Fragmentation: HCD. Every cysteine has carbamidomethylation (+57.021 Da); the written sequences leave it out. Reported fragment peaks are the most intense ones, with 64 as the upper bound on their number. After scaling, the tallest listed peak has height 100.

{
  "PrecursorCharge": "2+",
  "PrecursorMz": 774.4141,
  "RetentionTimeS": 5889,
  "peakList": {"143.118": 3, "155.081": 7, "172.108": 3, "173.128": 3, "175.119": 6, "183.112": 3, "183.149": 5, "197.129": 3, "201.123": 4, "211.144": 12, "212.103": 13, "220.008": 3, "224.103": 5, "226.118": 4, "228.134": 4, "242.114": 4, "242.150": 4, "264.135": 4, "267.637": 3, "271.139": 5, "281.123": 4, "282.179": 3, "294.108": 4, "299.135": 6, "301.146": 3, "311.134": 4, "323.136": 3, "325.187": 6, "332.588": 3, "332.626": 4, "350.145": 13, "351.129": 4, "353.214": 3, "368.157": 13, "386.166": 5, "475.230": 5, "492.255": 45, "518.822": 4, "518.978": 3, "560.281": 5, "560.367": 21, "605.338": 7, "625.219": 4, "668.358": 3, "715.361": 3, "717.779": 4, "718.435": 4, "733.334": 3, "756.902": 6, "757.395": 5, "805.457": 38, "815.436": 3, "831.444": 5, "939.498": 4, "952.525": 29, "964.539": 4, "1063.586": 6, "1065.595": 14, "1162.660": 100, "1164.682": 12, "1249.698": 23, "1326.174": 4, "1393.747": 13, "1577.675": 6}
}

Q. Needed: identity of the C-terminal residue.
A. R, that is, arginine.

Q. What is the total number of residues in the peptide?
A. Length: 15 residues.

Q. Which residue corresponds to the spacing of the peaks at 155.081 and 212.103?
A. The two peaks differ by 57.022; this matches glycine (G), residue mass 57.021.

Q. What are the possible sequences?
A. GPGSSPLFSLLPGYR
Probability correct: 99%

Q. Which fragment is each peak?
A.
- 175.119: y1
- 492.255: y4
- 605.338: y5
- 805.457: y7
- 952.525: y8
- 1162.660: y10
- 1249.698: y11
- 1393.747: y13
- 155.081: b2
- 212.103: b3
- 299.135: b4
- 386.166: b5
- 475.230: y4-NH3
- 281.123: b4-H2O
- 368.157: b5-H2O
- 271.139: a4
- 173.128: int(SL-CO)
- 183.112: int(SL-H2O)
- 183.149: int(PL-CO)
- 201.123: int(SL)
- 211.144: int(PL)
- 224.103: int(PGS-H2O)
- 242.114: int(PGS)